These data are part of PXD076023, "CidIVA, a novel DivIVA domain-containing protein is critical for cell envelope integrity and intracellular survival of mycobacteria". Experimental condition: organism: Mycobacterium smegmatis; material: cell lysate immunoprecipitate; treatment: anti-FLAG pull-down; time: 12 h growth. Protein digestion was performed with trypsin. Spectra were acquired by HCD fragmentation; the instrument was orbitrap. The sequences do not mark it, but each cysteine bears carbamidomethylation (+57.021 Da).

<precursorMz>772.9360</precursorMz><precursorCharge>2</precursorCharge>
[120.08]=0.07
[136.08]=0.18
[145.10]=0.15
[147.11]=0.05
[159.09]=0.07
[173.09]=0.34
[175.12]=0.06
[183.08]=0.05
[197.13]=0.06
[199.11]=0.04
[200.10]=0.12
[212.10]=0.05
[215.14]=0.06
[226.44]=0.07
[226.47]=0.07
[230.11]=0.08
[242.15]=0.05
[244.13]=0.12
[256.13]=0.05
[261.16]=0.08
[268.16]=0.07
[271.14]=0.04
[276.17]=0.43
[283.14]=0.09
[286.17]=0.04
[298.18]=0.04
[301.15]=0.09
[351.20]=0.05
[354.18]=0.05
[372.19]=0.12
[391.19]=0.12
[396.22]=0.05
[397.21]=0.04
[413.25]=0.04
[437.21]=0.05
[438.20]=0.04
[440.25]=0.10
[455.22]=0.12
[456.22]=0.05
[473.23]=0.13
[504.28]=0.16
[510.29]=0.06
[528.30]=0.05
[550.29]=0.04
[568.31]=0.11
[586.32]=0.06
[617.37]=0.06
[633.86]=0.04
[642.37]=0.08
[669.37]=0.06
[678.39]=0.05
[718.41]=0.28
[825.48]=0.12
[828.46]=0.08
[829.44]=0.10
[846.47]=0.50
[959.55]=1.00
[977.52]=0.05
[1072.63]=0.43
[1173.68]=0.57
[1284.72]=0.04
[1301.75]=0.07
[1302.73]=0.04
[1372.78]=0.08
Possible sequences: {"TAAQTIIQTILDTR": "99%"}
Mods: none
Theoretical neutral mass: 1543.8570 Da
Bonds covered: 12 of 13
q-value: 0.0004
Stretches of unproven order: T1-A2
Fragment assignments:
145.10: a2
173.09: b2
175.12: y1
197.13: internal TI-H2O
200.10: internal AQ
212.10: internal QT-H2O
215.14: internal TI
230.11: internal QT
242.15: internal IQ
244.13: b3
271.14: internal AAQ
276.17: y2
283.14: internal AQT-H2O
301.15: internal AQT
354.18: b4-H2O
372.19: b4
391.19: y3
455.22: b5-H2O
473.23: b5
504.28: y4
528.30: y9-NH3++
568.31: b6-H2O
586.32: b6
617.37: y5
642.37: y11-H2O++
718.41: y6
829.44: y7-NH3
846.47: y7
959.55: y8
1072.63: y9
1173.68: y10
1284.72: y11-NH3
1301.75: y11
1372.78: y12